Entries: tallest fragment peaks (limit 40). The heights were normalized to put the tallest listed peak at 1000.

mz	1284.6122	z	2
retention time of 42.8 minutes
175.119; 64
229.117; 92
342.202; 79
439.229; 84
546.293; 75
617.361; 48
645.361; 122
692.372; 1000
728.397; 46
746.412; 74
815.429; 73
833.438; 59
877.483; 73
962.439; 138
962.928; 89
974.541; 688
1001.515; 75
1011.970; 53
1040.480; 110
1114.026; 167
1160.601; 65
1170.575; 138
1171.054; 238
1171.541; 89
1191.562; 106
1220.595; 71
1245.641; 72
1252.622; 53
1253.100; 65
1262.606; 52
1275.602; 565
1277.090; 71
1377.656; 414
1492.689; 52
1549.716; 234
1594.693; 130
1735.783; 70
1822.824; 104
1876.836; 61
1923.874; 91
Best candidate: EVLFGVTSWGDGC(cam)GEPGKPGVYTR (0.99)
PTMs: carbamidomethylation on C13 | Calculated mass: 2567.2115 Da | Mass error: -0.6 ppm | Matched intensity: 87% | Bonds covered: 16 of 23 | Measured neutral mass: 2567.210 Da
Annotation: 692.372 is y6, 974.541 is y9, 1275.602 is prec-H2O^2+, 1377.656 is y13, 1549.716 is y15, 1114.026 is y21^2+, 962.439 is y18^2+, 1170.575 is y22^2+, 1594.693 is b15, 645.361 is b6, 1040.480 is y20^2+, 1191.562 is b11, 1822.824 is y17, 229.117 is b2, 1923.874 is y18, 439.229 is y3, 342.202 is b3, 546.293 is b5, 1001.515 is b9-H2O, 746.412 is b7, 877.483 is y8, 815.429 is b8-H2O, 1735.783 is y16, 1160.601 is y11, 175.119 is y1, 1876.836 is b18, 833.438 is b8, 1011.970 is y19^2+, 1492.689 is y14, 617.361 is a6, 728.397 is b7-H2O

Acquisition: Experimental condition: run type: standard. Spectra were acquired by HCD fragmentation. The peptides are synthetic standards.